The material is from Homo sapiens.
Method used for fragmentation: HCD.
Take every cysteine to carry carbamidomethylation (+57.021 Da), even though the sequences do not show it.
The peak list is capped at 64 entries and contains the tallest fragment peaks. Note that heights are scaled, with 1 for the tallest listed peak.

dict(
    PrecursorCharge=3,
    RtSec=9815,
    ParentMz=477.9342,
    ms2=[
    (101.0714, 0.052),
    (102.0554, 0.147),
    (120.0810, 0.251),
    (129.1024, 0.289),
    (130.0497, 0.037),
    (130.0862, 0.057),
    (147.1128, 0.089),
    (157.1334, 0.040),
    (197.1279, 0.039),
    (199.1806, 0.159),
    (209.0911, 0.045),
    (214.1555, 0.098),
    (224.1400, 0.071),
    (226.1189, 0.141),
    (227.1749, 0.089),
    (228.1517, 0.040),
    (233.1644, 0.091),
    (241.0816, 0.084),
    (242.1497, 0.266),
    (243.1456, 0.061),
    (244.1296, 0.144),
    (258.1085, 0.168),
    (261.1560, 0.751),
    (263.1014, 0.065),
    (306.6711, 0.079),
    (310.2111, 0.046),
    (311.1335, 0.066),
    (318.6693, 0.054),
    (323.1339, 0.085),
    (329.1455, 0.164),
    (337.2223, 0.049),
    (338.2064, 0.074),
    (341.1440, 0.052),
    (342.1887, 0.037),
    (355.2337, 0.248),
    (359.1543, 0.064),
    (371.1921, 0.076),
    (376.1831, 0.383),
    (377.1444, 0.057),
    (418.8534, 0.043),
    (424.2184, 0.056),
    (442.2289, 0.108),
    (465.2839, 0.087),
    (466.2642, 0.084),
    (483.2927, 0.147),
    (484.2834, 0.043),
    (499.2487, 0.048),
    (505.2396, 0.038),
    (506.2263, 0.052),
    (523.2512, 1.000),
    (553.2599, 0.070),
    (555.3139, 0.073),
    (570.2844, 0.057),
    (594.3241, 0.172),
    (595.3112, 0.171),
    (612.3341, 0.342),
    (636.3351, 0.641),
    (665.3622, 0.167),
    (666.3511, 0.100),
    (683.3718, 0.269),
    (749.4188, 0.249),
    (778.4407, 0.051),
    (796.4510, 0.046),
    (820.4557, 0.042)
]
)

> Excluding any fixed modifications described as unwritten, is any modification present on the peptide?
No modification to report.

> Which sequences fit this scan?
QLIQEALIFDNK [high, 99%]

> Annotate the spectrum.
a(1) 101.0714, Imm-E 102.0554, Imm-F 120.0810, y(1)-18 129.1024, y(1)-17 130.0862, y(1) 147.1128, int LI-28 199.1806, a(2) 214.1555, b(2)-18 224.1400, int LI 227.1749, b(2) 242.1497, y(2)-18 243.1456, y(2)-17 244.1296, int QE 258.1085, y(2) 261.1560, int FD 263.1014, int QEA-18 311.1335, y(5)(2+) 318.6693, int QEA 329.1455, b(3)-18 337.2223, b(3)-17 338.2064, b(3) 355.2337, y(3)-17 359.1543, int IQE 371.1921, y(3) 376.1831, int FDN 377.1444, int IQEA 442.2289, b(4)-18 465.2839, b(4)-17 466.2642, b(4) 483.2927, y(4)-18 505.2396, y(4)-17 506.2263, y(4) 523.2512, b(5)-18 594.3241, b(5)-17 595.3112, b(5) 612.3341, y(5) 636.3351, b(6)-18 665.3622, b(6)-17 666.3511, b(6) 683.3718, y(6) 749.4188, b(7)-18 778.4407, b(7) 796.4510, y(7) 820.4557

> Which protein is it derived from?
Alpha-actinin-1 (ACTN1, P12814), residues 693 to 704; number of other genes with the same peptide: 1.

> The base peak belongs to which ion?
Peak at m/z 523.2512, assigned y(4): the last 4 residues (FDNK), charge 1+.